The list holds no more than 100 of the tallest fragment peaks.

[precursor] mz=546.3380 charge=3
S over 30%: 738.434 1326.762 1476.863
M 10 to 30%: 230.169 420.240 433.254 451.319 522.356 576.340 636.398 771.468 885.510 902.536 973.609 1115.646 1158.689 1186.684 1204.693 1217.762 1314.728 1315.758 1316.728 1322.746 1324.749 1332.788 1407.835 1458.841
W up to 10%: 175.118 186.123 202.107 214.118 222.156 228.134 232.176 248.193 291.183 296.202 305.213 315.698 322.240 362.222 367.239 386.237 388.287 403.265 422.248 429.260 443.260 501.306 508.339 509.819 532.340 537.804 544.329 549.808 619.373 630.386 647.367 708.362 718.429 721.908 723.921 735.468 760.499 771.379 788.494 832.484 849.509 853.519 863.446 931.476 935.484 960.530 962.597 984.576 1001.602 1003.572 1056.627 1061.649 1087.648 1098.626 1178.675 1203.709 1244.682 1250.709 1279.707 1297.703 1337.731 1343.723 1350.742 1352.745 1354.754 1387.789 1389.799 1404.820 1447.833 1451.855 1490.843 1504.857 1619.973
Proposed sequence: [TMTpro]-DRVINVNAK[TMTpro] 99%
Calculated monoisotopic mass: 1635.9917 Da
Precursor mass error: +0.3 ppm
Matched intensity: 32%
Backbone bonds with an ion: 8 of 8
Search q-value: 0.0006
Protein's organism: Mus musculus
Measured neutral mass: 1635.992 Da
Peptide ends: one end was not made by the enzyme
Peak annotations:
ion	m/z
y1+	451.319
y2+	522.356
y3+	636.398
y4+	735.468
y5+	849.509
y6+	962.597
y8+	1217.762
b1+	420.240
b2+	576.340
b4+	788.494
b5+	902.536
b6+	1001.602
b6++	501.306
b7+	1115.646
b8+	1186.684
y3-NH3+	619.373
y5-NH3+	832.484
b4-NH3+	771.468
b4-NH3++	386.237
b5-NH3+	885.510
b5-NH3++	443.260
b6-NH3+	984.576
b7-NH3+	1098.626
b7-NH3++	549.808
a4+	760.499
a6+	973.609
a7+	1087.648
a8+	1158.689
intact tag	305.213

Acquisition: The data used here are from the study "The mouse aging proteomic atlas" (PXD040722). Sampled organism(s): Mus musculus. The sample: strain: C57BL/6J; genotype: wild type; mixed in run: ages 6, 15, 24 and 30 months. The digesting enzyme was trypsin. The data come from Orbitrap Fusion Lumos.